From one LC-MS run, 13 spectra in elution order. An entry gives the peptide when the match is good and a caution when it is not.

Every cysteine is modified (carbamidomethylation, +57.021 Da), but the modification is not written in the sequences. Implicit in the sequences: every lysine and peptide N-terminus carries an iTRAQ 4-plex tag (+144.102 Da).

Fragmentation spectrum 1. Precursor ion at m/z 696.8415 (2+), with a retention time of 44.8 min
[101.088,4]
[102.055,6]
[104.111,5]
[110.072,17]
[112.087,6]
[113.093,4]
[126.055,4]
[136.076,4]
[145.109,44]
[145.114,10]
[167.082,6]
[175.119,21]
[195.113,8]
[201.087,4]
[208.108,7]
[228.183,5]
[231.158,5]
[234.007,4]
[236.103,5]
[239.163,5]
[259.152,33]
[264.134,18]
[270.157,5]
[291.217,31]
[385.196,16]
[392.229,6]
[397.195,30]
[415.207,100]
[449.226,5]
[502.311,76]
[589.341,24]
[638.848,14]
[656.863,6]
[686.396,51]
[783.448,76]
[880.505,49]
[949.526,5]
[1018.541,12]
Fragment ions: 145.109 -> tag ion | 195.113 -> int PP | 231.158 -> a1 | 259.152 -> b1 | 291.217 -> y1 | 392.229 -> y6²⁺ | 415.207 -> b3-H3PO4 | 502.311 -> y3 | 589.341 -> y4 | 686.396 -> y5 | 783.448 -> y6 | 880.505 -> y7 | 949.526 -> y8-H3PO4
Interpretation: NSS(ph)PPPSPNK
Assignment confidence: 90%
Also possible: NS(ph)SPPPSPNK, probability 5%
These differ only in where the modification sits.
Chemical formula: C51[13C]6H94N15[15N]2O21P
Protein match: Plasma membrane calcium-transporting ATPase 1 (Atp2b1, G5E829)
Measured neutral mass: 1391.668 Da

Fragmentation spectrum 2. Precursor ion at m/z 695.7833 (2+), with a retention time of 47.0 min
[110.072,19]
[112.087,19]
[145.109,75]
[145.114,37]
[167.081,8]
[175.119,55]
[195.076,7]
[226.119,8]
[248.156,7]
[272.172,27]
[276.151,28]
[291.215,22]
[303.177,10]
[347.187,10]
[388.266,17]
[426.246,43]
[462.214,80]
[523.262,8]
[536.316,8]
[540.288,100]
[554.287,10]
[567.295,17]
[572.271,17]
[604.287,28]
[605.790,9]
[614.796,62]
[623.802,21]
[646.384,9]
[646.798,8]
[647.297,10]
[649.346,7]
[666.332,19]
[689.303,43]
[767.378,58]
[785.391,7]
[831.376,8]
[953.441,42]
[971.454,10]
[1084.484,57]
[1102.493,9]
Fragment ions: 112.087 -> R-NH3 immonium | 145.109 -> tag ion | 175.119 -> y1 | 248.156 -> a1 | 276.151 -> b1 | 303.177 -> y2 | 347.187 -> b2 | 462.214 -> b3 | 540.288 -> y5-CH4SO | 604.287 -> y5 | 646.798 -> parent-H3PO4²⁺ | 647.297 -> parent-H3PO4²⁺ iso1 | 689.303 -> b6-H3PO4 | 831.376 -> y8-H3PO4
Interpretation: MADTGS(ph)PGM(ox)QR
Assignment confidence: 85%
Also possible: MADT(ph)GSPGM(ox)QR, probability 10%
These differ only in where the modification sits.
Chemical formula: C48[13C]3H88N16[15N]O22PS2
Protein match: Kinesin-like protein KIF1B (Kif1b, Q60575)
Measured neutral mass: 1389.552 Da

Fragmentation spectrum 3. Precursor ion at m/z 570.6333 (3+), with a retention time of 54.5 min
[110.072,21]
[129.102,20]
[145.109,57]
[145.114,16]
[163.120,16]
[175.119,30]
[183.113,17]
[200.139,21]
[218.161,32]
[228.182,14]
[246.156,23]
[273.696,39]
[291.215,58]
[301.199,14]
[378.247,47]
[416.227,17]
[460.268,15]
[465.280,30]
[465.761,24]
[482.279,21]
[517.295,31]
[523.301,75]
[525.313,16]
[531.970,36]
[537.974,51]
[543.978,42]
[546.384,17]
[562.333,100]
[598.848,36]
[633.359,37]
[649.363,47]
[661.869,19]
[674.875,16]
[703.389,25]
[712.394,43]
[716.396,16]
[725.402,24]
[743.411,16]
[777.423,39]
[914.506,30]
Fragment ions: 145.109 -> tag ion | 218.161 -> a1 | 246.156 -> b1 | 291.215 -> y1 | 378.247 -> y2 | 416.227 -> b3-H3PO4 | 465.280 -> y3 | 482.279 -> b7-H3PO4²⁺ | 525.313 -> y8²⁺ | 537.974 -> parent-H3PO4³⁺ | 562.333 -> y4 | 598.848 -> y9²⁺ | 633.359 -> y10-H3PO4²⁺ | 649.363 -> y5 | 777.423 -> y7
Interpretation: TTS(ph)FKGASPSSK
Assignment confidence: 75%
Also possible: TT(ph)SFKGASPSSK, probability 25%
These differ only in where the modification sits.
Protein match: BTB/POZ domain-containing adapter for CUL3-mediated RhoA degradation protein 3 (Kctd10, Q922M3)
Measured neutral mass: 1708.878 Da

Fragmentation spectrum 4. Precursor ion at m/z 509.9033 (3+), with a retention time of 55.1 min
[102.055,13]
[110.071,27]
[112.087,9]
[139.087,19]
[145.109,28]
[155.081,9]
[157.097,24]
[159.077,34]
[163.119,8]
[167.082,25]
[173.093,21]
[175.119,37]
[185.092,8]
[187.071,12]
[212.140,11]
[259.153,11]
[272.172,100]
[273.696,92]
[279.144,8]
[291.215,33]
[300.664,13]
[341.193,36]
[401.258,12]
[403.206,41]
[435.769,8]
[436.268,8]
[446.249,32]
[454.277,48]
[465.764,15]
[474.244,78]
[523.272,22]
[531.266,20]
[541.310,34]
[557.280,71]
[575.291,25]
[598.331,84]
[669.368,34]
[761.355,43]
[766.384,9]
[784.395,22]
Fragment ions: 112.087 -> R-NH3 immonium | 145.109 -> tag ion | 155.081 -> int AT-H2O | 159.077 -> int AD-CO | 173.093 -> int AT | 175.119 -> y1 | 187.071 -> int AD | 259.153 -> b1 | 272.172 -> y2 | 341.193 -> y3-H3PO4 | 403.206 -> b3 | 446.249 -> a4 | 454.277 -> y4-H3PO4 | 474.244 -> b4 | 541.310 -> y5-H3PO4 | 557.280 -> b5-H2O | 575.291 -> b5 | 598.331 -> y6-H3PO4 | 669.368 -> y7-H3PO4 | 761.355 -> b7 | 784.395 -> y8-H3PO4
Interpretation: NSGATADAGSIS(ph)PR
Assignment confidence: 99%
Chemical formula: C55[13C]3H99N19[15N]O26P
Protein match: DNA excision repair protein ERCC-5 (Ercc5, P35689)
Measured neutral mass: 1526.688 Da

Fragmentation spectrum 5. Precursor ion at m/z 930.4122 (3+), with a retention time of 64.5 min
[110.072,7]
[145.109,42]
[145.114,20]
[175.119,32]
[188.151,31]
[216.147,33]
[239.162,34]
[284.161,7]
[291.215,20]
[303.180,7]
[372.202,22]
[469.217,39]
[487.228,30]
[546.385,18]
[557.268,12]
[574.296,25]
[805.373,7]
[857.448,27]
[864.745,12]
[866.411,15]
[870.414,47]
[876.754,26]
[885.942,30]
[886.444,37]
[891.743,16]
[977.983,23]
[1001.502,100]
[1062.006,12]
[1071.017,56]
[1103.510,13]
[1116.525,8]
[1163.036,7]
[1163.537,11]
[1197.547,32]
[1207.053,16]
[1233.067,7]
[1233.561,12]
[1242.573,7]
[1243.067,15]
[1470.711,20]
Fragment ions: 145.109 -> tag ion | 175.119 -> y1 | 188.151 -> a1 | 216.147 -> b1 | 284.161 -> int SPV | 303.180 -> b2 | 372.202 -> b3-H3PO4 | 487.228 -> b4-H3PO4 | 557.268 -> y5-NH3 | 574.296 -> y5 | 857.448 -> y8 | 1001.502 -> y10 | 1116.525 -> y11 | 1470.711 -> y15
Interpretation: ASS(ph)DGEGTM(ox)SRPASVDGSPVSPSTNR
Assignment confidence: 90%
Chemical formula: C104[13C]3H178N34[15N]O48PS
Protein match: Insulin receptor substrate 1 (Irs1, P35569)
Measured neutral mass: 2788.215 Da

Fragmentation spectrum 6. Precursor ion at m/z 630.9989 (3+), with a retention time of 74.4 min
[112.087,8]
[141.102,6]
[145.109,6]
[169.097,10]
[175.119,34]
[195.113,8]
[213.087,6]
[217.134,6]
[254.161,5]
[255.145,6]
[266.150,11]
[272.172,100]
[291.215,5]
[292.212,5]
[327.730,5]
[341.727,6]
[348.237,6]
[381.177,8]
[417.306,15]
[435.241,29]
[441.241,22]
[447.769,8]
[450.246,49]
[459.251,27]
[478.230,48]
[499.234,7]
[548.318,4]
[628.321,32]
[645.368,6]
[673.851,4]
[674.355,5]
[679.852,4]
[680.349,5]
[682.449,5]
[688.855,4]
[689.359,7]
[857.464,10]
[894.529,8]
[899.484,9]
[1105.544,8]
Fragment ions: 112.087 -> R-NH3 immonium | 141.102 -> int PA-CO | 145.109 -> tag ion | 169.097 -> int PA | 175.119 -> y1 | 195.113 -> int PP | 213.087 -> int PD | 254.161 -> y2-H2O | 255.145 -> y2-NH3 | 266.150 -> int PPA | 272.172 -> y2 | 341.727 -> b4²⁺ | 381.177 -> int PAPD | 417.306 -> b1 | 447.769 -> b6²⁺ | 450.246 -> y8-H3PO4²⁺ | 478.230 -> int PPAPD | 499.234 -> y8²⁺ | 682.449 -> b4 | 688.855 -> y13-H3PO4²⁺ | 894.529 -> b6 | 899.484 -> y8-H3PO4
Interpretation: KPPAPDPFARSS(ph)PR
Assignment confidence: 85%
Chemical formula: C76[13C]6H132N23[15N]2O24P
Protein match: Rho-associated protein kinase 2 (Rock2, P70336)
Measured neutral mass: 1889.975 Da

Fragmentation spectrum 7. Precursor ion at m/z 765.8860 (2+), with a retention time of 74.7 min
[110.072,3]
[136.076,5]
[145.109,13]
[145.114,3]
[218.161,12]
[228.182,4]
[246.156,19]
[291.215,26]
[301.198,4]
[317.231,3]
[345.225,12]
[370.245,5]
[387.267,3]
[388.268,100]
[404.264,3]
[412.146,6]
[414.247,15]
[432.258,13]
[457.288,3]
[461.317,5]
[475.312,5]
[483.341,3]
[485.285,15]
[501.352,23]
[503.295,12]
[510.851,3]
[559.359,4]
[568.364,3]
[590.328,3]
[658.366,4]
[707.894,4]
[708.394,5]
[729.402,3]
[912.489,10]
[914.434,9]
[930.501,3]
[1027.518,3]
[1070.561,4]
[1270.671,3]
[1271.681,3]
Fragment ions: 145.109 -> tag ion | 218.161 -> a1 | 246.156 -> b1 | 291.215 -> y1 | 317.231 -> a2 | 345.225 -> b2 | 388.268 -> y2 | 404.264 -> a3 | 414.247 -> b3-H2O | 432.258 -> b3 | 483.341 -> y3-H2O | 485.285 -> b4-H2O | 501.352 -> y3 | 503.295 -> b4 | 590.328 -> b5 | 930.501 -> y8-H3PO4
Interpretation: TVSASS(ph)TGDLPK
Assignment confidence: 75%
Also possible: TVSASST(ph)GDLPK, probability 20%
These differ only in where the modification sits.
Protein match: SRSF protein kinase 2 (Srpk2, O54781)
Measured neutral mass: 1529.757 Da

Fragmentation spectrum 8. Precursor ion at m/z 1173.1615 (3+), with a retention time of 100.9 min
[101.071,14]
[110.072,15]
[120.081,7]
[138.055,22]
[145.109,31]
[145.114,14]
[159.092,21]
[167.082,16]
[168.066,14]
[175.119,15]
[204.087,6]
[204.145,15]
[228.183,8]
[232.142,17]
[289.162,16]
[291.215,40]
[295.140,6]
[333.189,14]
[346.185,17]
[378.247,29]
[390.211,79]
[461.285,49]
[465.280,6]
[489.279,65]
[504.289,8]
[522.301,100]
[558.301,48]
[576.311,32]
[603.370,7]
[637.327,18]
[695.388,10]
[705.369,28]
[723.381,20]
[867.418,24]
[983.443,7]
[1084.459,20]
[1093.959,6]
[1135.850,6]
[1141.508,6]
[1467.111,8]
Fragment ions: 101.071 -> Q immonium | 120.081 -> F immonium | 145.109 -> tag ion | 159.092 -> W immonium | 204.145 -> a1 | 232.142 -> b1 | 291.215 -> y1 | 333.189 -> b2 | 378.247 -> y2 | 390.211 -> b3 | 461.285 -> a4 | 465.280 -> y3 | 489.279 -> b4 | 504.289 -> y4-H2O | 522.301 -> y4 | 558.301 -> b5-H2O | 576.311 -> b5 | 637.327 -> y5 | 695.388 -> a6 | 705.369 -> b6-H2O | 723.381 -> b6 | 867.418 -> y7 | 1084.459 -> y18-NH3²⁺
Interpretation: STGVSFWT(ph)QDSDENEQERQSDTEDGSSK
Assignment confidence: 50%
Also possible: STGVSFWTQDS(ph)DENEQERQSDTEDGSSK, probability 25%; STGVSFWTQDSDENEQERQS(ph)DTEDGSSK, probability 15%
These differ only in where the modification sits.
Protein match: Protein phosphatase 1 regulatory subunit 12A (Ppp1r12a, Q9DBR7)
Measured neutral mass: 3516.463 Da

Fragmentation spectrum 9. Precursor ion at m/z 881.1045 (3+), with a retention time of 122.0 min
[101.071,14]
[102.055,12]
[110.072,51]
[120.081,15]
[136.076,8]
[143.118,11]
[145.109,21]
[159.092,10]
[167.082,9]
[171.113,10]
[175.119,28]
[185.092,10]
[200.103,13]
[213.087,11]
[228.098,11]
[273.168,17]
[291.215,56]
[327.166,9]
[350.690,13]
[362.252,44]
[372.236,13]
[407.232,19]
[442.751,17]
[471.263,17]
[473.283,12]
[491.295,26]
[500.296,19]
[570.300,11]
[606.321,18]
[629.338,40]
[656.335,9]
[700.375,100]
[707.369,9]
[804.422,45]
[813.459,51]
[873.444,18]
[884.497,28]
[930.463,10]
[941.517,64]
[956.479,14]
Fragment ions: 101.071 -> Q immonium | 102.055 -> E immonium | 143.118 -> int GI-CO | 145.109 -> tag ion | 171.113 -> int GI | 200.103 -> int AQ | 273.168 -> b1 | 291.215 -> y1 | 362.252 -> y2 | 372.236 -> b2 | 473.283 -> y3-H2O | 491.295 -> y3 | 500.296 -> b3 | 606.321 -> y4 | 629.338 -> b4 | 700.375 -> b5 | 707.369 -> y5 | 804.422 -> y6 | 813.459 -> b6 | 873.444 -> y7-H3PO4 | 884.497 -> b7 | 941.517 -> b8
Interpretation: QVQEAIAGISSAAQATS(ph)PTDEAK
Assignment confidence: 90%
Chemical formula: C102[13C]6H182N29[15N]2O43P
Protein match: Catenin alpha-2 (Ctnna2, Q61301)
Measured neutral mass: 2640.292 Da

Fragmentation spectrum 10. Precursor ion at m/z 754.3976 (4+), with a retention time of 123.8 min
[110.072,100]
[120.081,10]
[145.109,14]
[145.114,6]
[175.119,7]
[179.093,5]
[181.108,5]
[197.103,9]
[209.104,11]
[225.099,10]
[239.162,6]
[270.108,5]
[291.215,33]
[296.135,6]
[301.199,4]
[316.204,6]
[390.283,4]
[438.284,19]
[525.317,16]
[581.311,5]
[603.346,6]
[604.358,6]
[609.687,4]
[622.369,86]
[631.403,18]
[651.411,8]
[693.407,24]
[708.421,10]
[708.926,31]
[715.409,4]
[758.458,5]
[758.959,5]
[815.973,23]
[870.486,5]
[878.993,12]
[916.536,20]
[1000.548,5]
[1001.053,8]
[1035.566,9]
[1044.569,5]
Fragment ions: 110.072 -> H immonium | 120.081 -> F immonium | 145.109 -> tag ion | 181.108 -> int HA-CO | 197.103 -> int SH-CO | 209.104 -> int HA | 225.099 -> int SH | 291.215 -> y1 | 296.135 -> int SHA | 316.204 -> b3²⁺ | 438.284 -> y2 | 525.317 -> y3 | 581.311 -> y9²⁺ | 604.358 -> y4-H2O | 622.369 -> y4 | 631.403 -> b3 | 651.411 -> b8²⁺ | 693.407 -> y5 | 708.926 -> b9²⁺ | 758.458 -> b10²⁺ | 758.959 -> b10²⁺ iso1 | 916.536 -> b6 | 1001.053 -> y16-H3PO4²⁺
Interpretation: KVDLGDLKDVNGS(ph)PFSHAPSFK
Assignment confidence: 85%
Chemical formula: C122[13C]12H213N32[15N]4O40P
Protein match: F-box only protein 30 (Fbxo30, Q8BJL1)
Measured neutral mass: 3013.561 Da

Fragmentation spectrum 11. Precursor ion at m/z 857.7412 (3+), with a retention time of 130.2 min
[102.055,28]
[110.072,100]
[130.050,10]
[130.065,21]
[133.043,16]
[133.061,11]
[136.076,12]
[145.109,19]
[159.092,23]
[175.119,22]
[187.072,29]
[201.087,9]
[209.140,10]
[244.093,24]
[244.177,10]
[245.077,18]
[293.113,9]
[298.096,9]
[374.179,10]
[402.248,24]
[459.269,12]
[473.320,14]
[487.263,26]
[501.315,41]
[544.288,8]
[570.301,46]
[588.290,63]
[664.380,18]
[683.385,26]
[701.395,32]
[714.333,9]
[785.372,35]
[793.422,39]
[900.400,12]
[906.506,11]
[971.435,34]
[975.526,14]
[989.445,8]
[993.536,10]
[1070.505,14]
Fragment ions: 102.055 -> E immonium | 110.072 -> H immonium | 133.043 -> C(cam) immonium | 136.076 -> Y immonium | 145.109 -> tag ion | 175.119 -> y1 | 187.072 -> int AD | 244.093 -> int DAG | 244.177 -> b1 | 293.113 -> int YE | 298.096 -> int CH | 402.248 -> b3 | 473.320 -> a4 | 501.315 -> b4 | 588.290 -> y5 | 664.380 -> b5 | 714.333 -> y7-H3PO4 | 785.372 -> y8-H3PO4 | 793.422 -> b6 | 900.400 -> y9-H3PO4 | 906.506 -> b7 | 971.435 -> y10-H3PO4 | 975.526 -> b8-H2O | 993.536 -> b8 | 1070.505 -> y11-H3PO4
Interpretation: VTGVYELSLCHVADAGS(ph)PGMQR
Assignment confidence: 90%
Chemical formula: C103[13C]3H172N30[15N]O37PS2
Protein match: Kinesin-like protein KIF1A (Kif1a, P33173)
Measured neutral mass: 2570.202 Da

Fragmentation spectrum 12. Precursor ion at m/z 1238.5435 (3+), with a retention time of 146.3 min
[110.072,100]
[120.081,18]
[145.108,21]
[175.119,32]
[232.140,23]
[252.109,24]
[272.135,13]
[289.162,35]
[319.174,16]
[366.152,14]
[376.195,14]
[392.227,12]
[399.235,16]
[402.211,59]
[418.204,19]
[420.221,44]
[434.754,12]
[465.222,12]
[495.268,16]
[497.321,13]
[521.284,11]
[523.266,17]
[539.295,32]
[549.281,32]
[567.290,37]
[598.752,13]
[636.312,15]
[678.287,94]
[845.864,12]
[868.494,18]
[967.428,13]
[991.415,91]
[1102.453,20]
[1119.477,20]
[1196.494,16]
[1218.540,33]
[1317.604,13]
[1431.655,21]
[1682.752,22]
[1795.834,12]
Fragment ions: 110.072 -> H immonium | 120.081 -> F immonium | 145.108 -> tag ion | 175.119 -> y1 | 232.140 -> b1 | 252.109 -> int NH | 272.135 -> y2-NH3 | 289.162 -> y2 | 319.174 -> b2 | 366.152 -> int GGHN | 392.227 -> a3 | 402.211 -> b3-H2O | 418.204 -> y3 | 420.221 -> b3 | 539.295 -> a4 | 549.281 -> b4-H2O | 567.290 -> b4 | 636.312 -> b5-H3PO4 | 678.287 -> y5 | 991.415 -> y8 | 1102.453 -> y9-NH3 | 1119.477 -> y9 | 1218.540 -> y10 | 1317.604 -> y11 | 1431.655 -> y12 | 1682.752 -> y15 | 1795.834 -> y16
Interpretation: SSTFS(ph)SFDNDIENHLIGGHNVVQPTDMEENR
Assignment confidence: 65%
Also possible: SSTFSS(ph)FDNDIENHLIGGHNVVQPTDMEENR, probability 30%
These differ only in where the modification sits.
Protein match: TBC1 domain family member 1 (Tbc1d1, Q60949)
Measured neutral mass: 3712.609 Da

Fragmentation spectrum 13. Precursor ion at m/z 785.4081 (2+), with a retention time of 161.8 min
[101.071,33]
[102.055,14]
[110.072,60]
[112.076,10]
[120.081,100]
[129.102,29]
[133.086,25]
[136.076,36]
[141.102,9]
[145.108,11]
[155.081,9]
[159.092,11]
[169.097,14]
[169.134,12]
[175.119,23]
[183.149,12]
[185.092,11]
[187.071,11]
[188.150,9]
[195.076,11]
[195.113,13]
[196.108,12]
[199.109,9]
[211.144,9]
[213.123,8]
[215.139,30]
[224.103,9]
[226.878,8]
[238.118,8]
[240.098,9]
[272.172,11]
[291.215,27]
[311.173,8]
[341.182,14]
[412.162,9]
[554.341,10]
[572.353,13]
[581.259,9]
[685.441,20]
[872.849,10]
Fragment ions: 102.055 -> E immonium | 120.081 -> F immonium | 145.108 -> tag ion | 215.139 -> y2 | 341.182 -> y4-H3PO4 | 554.341 -> b5-H2O | 572.353 -> b5 | 685.441 -> b6
Interpretation: LGGSLIVAFEGS(ph)PV
Assignment confidence: 90%
Chemical formula: C66[13C]3H113N15[15N]O23P
Protein match: Destrin (Dstn, Q9R0P5)
Measured neutral mass: 1568.802 Da

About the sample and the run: Sample species: Mus musculus. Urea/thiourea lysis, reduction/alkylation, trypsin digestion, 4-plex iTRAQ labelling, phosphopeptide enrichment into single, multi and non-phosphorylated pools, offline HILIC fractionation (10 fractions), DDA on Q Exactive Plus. The sample: material: primary astrocytes; extract: singly phosphorylated peptides; fraction: 2. Cleavage enzyme: trypsin.